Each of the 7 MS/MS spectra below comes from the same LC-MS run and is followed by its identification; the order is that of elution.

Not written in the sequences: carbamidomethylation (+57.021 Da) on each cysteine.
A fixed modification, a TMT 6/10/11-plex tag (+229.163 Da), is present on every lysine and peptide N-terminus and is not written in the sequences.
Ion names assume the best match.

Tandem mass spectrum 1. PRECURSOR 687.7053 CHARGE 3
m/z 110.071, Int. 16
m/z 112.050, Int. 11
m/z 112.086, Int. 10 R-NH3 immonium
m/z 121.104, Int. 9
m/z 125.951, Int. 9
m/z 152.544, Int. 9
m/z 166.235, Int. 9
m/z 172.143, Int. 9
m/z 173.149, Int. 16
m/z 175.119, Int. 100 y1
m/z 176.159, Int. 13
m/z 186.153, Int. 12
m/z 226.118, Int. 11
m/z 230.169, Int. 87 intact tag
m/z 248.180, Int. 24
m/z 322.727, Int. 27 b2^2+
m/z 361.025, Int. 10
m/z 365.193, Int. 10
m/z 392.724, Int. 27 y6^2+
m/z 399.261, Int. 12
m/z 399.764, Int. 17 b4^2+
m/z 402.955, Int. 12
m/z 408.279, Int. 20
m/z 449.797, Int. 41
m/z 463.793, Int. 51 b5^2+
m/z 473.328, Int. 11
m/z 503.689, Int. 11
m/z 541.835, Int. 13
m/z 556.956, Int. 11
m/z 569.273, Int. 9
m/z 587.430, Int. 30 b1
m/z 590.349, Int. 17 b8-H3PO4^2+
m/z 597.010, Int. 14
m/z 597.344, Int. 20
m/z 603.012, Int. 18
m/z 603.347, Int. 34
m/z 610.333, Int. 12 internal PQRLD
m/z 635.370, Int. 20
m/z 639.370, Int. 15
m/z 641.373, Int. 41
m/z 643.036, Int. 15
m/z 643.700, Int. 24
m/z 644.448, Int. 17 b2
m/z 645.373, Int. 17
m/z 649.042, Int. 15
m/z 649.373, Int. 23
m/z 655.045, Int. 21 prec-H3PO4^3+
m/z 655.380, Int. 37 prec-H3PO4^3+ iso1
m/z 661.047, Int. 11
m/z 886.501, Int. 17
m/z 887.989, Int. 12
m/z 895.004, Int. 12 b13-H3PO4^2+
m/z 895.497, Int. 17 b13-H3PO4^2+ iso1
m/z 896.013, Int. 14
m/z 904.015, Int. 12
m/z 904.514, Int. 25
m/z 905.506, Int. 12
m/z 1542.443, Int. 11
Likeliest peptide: KGPGQPSS(ph)PQRLDR
Match confidence: 0.90
Competing matches: KGPGQPS(ph)SPQRLDR - 0.10
Same sequence; the site is what is uncertain.
Molecular formula: C79[13C]8H148N25[15N]2O28P
Neutral mass: 2060.094 Da
Stretches of unproven order: P3-G4, P6-S8, P9-D13

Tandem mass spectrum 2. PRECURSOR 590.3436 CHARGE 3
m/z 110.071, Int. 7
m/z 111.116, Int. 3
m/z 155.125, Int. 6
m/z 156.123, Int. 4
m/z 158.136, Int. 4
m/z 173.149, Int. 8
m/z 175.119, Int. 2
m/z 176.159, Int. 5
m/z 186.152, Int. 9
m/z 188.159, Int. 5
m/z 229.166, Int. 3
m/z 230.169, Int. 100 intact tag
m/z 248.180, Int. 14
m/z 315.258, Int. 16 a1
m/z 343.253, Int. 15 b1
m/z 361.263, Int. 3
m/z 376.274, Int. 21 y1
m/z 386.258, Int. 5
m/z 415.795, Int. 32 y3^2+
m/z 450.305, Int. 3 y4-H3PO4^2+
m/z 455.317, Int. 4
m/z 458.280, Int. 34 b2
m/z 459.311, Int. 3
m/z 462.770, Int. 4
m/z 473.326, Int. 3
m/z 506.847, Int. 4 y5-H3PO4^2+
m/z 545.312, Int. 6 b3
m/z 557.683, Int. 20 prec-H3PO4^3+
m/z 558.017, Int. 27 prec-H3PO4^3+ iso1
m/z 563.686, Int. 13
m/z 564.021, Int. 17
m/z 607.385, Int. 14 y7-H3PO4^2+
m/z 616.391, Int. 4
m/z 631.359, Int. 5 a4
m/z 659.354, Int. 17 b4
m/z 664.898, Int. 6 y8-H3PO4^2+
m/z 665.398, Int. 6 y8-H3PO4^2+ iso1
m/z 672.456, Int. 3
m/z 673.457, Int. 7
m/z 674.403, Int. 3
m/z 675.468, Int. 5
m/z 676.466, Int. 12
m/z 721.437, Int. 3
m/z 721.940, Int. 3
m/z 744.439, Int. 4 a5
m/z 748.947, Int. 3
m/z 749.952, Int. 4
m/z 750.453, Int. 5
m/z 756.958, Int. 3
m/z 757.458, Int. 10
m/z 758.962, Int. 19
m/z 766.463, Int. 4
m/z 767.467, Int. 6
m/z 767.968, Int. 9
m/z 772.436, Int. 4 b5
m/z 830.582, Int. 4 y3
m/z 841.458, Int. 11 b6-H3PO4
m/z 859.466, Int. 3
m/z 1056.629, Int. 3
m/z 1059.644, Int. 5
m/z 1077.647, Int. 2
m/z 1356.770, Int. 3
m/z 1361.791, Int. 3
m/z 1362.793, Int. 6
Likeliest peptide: IDSNIS(ph)PKK
Match confidence: 0.98
Competing matches: n/a
Molecular formula: C67[13C]12H137N15[15N]3O24P
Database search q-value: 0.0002
Neutral mass: 1768.009 Da
Stretches of unproven order: P7-K8

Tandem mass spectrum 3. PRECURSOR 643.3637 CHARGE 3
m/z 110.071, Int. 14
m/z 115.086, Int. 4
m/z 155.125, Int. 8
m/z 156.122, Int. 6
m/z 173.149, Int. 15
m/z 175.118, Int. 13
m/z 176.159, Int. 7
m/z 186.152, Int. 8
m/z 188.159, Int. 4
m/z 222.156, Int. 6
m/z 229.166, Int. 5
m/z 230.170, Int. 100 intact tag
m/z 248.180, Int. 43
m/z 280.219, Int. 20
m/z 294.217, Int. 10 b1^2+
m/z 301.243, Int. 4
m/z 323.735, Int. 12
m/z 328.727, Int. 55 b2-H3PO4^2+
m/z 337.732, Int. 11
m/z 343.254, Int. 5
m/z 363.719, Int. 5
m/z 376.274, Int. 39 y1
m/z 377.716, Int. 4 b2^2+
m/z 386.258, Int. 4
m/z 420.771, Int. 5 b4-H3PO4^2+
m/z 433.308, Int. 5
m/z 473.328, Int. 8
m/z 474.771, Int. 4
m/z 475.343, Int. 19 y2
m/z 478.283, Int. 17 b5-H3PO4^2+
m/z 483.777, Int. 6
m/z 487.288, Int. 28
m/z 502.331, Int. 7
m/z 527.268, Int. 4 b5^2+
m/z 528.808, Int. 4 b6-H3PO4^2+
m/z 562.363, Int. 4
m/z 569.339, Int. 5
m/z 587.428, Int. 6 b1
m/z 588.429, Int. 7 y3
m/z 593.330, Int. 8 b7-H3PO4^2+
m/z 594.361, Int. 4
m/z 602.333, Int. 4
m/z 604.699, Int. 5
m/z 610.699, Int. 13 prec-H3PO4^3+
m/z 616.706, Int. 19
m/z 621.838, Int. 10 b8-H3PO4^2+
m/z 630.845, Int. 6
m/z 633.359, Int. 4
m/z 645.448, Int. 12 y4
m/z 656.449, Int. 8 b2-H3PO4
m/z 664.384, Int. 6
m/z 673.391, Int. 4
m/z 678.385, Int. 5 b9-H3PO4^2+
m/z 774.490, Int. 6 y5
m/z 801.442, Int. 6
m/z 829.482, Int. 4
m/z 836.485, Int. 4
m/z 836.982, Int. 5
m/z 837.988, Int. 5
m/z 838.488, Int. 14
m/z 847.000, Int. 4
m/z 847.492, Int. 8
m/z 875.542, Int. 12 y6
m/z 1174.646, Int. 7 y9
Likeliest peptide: KS(ph)PSDTEGLVK
Match confidence: 0.99
Competing matches: n/a
Molecular formula: C73[13C]12H146N16[15N]3O28P
Neutral mass: 1927.069 Da
Stretches of unproven order: P3-D5

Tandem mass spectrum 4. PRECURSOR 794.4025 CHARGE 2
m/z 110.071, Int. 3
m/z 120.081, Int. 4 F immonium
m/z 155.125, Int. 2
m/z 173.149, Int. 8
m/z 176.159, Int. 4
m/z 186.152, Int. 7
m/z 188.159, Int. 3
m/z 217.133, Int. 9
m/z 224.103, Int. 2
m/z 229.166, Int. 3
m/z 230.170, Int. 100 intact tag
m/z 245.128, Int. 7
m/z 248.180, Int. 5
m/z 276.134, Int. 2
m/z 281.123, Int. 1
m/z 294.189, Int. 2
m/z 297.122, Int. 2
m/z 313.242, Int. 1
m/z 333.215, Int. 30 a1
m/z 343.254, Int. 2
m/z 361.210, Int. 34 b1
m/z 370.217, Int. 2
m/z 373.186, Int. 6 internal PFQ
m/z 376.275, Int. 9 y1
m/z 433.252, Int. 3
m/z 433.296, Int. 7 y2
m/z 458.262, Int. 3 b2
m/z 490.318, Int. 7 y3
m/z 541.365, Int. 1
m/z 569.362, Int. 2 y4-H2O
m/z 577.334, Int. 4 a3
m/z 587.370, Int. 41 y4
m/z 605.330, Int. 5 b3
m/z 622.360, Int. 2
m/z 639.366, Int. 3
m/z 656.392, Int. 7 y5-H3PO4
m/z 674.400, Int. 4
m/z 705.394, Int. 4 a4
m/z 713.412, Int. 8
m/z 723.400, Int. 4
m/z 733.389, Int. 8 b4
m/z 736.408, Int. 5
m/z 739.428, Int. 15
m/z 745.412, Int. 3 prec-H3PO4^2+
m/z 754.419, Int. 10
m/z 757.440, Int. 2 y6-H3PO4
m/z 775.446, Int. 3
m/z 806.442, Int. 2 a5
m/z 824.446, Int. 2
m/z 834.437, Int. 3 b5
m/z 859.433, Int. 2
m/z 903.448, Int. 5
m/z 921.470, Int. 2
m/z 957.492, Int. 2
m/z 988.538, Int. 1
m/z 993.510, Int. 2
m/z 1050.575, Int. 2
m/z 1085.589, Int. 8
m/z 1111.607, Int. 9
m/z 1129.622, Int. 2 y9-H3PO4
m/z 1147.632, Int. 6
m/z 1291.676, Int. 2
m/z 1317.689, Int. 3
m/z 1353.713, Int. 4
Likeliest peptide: MPFQTS(ph)PGGK
Match confidence: 0.95
Competing matches: n/a
Molecular formula: C62[13C]8H113N14[15N]2O21PS
Neutral mass: 1586.790 Da
Stretches of unproven order: none

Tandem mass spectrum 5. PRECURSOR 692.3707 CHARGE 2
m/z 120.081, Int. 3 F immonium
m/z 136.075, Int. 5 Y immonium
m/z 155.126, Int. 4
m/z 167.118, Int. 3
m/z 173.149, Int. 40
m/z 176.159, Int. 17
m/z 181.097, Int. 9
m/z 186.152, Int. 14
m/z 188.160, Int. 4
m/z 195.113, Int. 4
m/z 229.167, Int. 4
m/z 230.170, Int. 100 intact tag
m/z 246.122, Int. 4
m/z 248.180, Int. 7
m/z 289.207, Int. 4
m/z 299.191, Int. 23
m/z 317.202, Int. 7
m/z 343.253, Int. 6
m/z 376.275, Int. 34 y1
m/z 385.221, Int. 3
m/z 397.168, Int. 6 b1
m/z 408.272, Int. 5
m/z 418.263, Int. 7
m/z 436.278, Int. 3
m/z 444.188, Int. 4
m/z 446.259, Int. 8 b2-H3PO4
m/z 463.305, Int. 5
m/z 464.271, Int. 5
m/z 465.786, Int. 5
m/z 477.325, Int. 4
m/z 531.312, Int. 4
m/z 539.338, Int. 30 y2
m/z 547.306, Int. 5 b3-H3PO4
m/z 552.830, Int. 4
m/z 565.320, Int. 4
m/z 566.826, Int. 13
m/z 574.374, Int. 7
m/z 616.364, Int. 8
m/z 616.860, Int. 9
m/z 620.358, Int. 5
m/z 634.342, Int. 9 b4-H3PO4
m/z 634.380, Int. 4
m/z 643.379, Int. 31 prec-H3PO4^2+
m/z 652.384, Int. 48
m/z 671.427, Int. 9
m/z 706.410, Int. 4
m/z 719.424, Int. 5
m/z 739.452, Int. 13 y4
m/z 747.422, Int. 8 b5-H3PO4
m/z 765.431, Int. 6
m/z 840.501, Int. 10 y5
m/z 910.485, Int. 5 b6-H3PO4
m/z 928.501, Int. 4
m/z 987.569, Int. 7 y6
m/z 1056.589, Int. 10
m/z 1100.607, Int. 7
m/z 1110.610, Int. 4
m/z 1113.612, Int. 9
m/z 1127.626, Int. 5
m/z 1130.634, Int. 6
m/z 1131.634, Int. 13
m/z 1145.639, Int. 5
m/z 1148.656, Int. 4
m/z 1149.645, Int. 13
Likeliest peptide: S(ph)FTSLYK
Match confidence: 0.98
Competing matches: n/a
Molecular formula: C56[13C]8H101N10[15N]2O19P
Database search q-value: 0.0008
Neutral mass: 1382.727 Da
Stretches of unproven order: S4-L5

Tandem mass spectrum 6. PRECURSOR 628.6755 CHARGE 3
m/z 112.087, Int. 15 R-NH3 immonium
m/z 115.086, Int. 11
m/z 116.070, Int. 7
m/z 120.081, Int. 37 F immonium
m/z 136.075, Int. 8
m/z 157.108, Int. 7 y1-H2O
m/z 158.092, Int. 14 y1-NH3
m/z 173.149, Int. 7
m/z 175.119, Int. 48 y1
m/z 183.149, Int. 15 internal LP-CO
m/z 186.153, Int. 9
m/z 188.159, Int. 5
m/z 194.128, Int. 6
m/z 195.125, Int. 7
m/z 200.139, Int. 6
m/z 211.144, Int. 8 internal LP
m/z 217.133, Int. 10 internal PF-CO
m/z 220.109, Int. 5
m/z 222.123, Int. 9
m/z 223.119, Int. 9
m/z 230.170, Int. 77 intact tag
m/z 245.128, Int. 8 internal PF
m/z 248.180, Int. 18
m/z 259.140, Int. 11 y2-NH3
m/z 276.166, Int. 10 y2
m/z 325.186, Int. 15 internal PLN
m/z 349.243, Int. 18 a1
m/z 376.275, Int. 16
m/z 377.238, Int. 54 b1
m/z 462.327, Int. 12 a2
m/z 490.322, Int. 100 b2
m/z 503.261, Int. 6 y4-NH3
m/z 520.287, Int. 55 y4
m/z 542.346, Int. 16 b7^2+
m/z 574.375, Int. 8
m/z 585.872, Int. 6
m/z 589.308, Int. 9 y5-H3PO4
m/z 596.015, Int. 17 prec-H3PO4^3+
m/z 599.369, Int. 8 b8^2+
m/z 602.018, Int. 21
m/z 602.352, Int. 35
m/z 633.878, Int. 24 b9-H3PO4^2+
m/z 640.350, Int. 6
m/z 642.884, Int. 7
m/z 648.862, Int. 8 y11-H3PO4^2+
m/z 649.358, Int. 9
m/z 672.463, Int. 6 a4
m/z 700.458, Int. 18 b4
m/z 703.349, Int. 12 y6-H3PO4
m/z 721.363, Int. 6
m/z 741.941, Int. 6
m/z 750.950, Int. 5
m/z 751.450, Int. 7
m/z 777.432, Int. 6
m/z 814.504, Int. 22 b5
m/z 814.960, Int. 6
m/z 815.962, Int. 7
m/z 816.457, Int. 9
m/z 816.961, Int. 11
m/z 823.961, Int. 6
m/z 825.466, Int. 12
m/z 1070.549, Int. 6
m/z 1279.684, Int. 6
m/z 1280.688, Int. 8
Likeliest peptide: FLPLNIRNS(ph)PFTR
Match confidence: 0.99
Competing matches: n/a
Molecular formula: C81[13C]4H136N22[15N]O23P
Neutral mass: 1883.005 Da
Stretches of unproven order: P3-L4, I6-R7, P10-F11

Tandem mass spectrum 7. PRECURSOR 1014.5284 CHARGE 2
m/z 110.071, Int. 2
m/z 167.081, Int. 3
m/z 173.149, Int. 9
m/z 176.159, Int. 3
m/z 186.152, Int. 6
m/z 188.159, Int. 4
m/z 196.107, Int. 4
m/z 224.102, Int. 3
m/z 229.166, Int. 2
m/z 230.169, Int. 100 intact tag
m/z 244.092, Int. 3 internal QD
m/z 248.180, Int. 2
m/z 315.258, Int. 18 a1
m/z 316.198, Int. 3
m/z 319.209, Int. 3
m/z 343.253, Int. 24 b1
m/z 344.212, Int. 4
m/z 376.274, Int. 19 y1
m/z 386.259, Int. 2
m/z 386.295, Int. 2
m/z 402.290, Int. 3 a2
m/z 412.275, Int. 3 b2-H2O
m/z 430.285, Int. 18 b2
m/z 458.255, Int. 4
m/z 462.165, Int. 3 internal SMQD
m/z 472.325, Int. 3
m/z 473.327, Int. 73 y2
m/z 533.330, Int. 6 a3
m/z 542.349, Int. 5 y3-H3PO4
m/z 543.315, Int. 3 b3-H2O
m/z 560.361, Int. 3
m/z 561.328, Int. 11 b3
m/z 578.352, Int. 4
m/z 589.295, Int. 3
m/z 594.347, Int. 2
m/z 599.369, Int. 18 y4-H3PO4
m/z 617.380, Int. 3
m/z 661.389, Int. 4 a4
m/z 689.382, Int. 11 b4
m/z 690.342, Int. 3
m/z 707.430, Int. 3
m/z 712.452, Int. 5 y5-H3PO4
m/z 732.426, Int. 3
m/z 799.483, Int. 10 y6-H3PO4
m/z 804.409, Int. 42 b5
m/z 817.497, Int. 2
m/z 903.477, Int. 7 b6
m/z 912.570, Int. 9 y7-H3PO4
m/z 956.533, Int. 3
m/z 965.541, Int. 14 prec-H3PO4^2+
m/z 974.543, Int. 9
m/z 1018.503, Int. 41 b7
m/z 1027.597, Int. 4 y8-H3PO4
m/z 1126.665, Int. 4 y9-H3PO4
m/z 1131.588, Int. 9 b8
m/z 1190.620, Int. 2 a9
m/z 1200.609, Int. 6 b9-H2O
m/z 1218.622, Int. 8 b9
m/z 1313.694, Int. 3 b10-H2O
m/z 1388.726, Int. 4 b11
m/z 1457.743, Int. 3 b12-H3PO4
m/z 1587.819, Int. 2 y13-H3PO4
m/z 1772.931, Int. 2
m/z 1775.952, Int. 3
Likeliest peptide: ISMQDVDLSLGS(ph)PK
Match confidence: 0.99
Competing matches: n/a
Molecular formula: C79[13C]8H149N18[15N]2O30PS
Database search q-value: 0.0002
Neutral mass: 2027.042 Da
Stretches of unproven order: L10-G11

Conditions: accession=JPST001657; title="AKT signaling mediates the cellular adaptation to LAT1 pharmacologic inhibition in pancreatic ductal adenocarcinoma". The sample originates from Homo sapiens. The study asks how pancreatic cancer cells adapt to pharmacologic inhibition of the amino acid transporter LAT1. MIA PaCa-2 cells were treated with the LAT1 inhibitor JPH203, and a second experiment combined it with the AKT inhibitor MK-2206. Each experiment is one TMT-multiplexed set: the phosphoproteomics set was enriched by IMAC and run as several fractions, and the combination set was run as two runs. Proteolysis: trypsin. These spectra were measured on Q Exactive.